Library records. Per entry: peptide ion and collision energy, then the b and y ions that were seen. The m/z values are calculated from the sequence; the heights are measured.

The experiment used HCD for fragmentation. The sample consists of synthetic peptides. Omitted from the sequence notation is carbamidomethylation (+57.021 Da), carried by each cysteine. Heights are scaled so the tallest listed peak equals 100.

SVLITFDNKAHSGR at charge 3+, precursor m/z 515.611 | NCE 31
- 175.12 | 5 "y1"
- 187.11 | 40 "b2"
- 232.14 | 4 "y2"
- 300.19 | 24 "b3"
- 319.17 | 8 "y3"
- 328.19 | 1 "y6 2+"
- 385.21 | 10 "y7 2+"
- 413.28 | 2 "b4"
- 442.72 | 11 "y8 2+"
- 456.23 | 12 "y4"
- 514.32 | 1 "b5"
- 516.25 | 27 "y9 2+"
- 527.27 | 14 "y5"
- 566.78 | 100 "y10 2+"
- 623.32 | 45 "y11 2+"
- 655.36 | 4 "y6"
- 679.86 | 51 "y12 2+"
- 729.40 | 4 "y13 2+"
- 769.41 | 5 "y7"
- 884.43 | 6 "y8"
- 1031.50 | 4 "y9"
- 1132.55 | 5 "y10"

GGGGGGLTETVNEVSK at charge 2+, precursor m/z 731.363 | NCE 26
- 147.11 | 5 "y1"
- 229.09 | 6 "b4"
- 234.14 | 22 "y2"
- 286.11 | 9 "b5"
- 333.21 | 10 "y3"
- 343.14 | 12 "b6"
- 456.22 | 18 "b7"
- 462.26 | 6 "y4"
- 557.27 | 9 "b8"
- 576.30 | 20 "y5"
- 645.83 | 2 "y13 2+"
- 674.34 | 9 "y14 2+"
- 675.37 | 13 "y6"
- 686.31 | 5 "b9"
- 702.85 | 2 "y15 2+"
- 776.41 | 36 "y7"
- 787.36 | 3 "b10"
- 886.43 | 3 "b11"
- 905.46 | 42 "y8"
- 1006.51 | 100 "y9"
- 1119.59 | 15 "y10"
- 1129.51 | 2 "b13"
- 1176.61 | 14 "y11"
- 1228.58 | 4 "b14"
- 1233.63 | 7 "y12"

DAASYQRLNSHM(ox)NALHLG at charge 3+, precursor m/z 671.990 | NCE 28
- 187.07 | 100 "b2"
- 189.12 | 38 "y2"
- 258.11 | 33 "b3"
- 326.18 | 43 "y3"
- 345.14 | 14 "b4"
- 622.29 | 19 "b11 2+"
- 624.35 | 10 "y6"
- 695.81 | 10 "b12 2+"
- 752.83 | 19 "b13 2+"
- 753.88 | 10 "y13 2+"
- 771.38 | 19 "y7"
- 788.35 | 67 "b14 2+"
- 792.36 | 5 "b7"
- 835.41 | 29 "y14 2+"
- 844.89 | 90 "b15 2+"
- 878.93 | 43 "y15 2+"
- 905.45 | 14 "b8"
- 913.42 | 38 "b16 2+"
- 914.45 | 48 "y16 2+"
- 1019.49 | 10 "b9"
- 1106.52 | 10 "b10"